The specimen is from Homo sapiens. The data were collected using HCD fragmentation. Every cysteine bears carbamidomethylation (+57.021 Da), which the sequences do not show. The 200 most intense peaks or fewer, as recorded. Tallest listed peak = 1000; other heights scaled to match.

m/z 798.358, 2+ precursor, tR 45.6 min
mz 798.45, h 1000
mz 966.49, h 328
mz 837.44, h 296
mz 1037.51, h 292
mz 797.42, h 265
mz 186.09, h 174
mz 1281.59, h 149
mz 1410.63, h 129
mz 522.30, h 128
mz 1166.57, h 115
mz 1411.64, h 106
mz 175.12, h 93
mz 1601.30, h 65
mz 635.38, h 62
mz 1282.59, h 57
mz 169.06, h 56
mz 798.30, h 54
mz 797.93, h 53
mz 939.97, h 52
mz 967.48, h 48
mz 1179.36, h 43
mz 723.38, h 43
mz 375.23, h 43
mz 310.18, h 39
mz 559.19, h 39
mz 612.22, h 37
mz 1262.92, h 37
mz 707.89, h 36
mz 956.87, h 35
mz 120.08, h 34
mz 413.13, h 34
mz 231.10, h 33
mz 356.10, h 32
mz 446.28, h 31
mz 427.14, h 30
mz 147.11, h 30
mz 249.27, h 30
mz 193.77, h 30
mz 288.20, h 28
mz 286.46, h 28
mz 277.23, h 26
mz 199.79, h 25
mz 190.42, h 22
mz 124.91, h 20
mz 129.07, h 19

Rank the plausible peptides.
#1 GQEDEAESDIFSIR | 99%

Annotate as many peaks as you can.
120.08 is Imm-F, 169.06 is b2-NH3, 175.12 is y1, 186.09 is b2, 288.20 is y2, 375.23 is y3, 413.13 is b4-NH3, 522.30 is y4, 559.19 is b5, 612.22 is b6-H2O, 635.38 is y5, 837.44 is y7, 966.49 is y8, 1037.51 is y9, 1166.57 is y10, 1281.59 is y11, 1282.59 is y11 isotope, 1410.63 is y12, 1411.64 is y12 isotope

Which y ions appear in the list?
y1, y2, y3, y4, y5, y7, y8, y9, y10, y11 and y12.

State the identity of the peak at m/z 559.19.
What appears at m/z 559.19 is b5, namely the first 5 residues (GQEDE), charge 1+.

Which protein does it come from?
Complement component 1 Q subcomponent-binding protein, mitochondrial (C1QBP, Q07021), residues 194 to 207.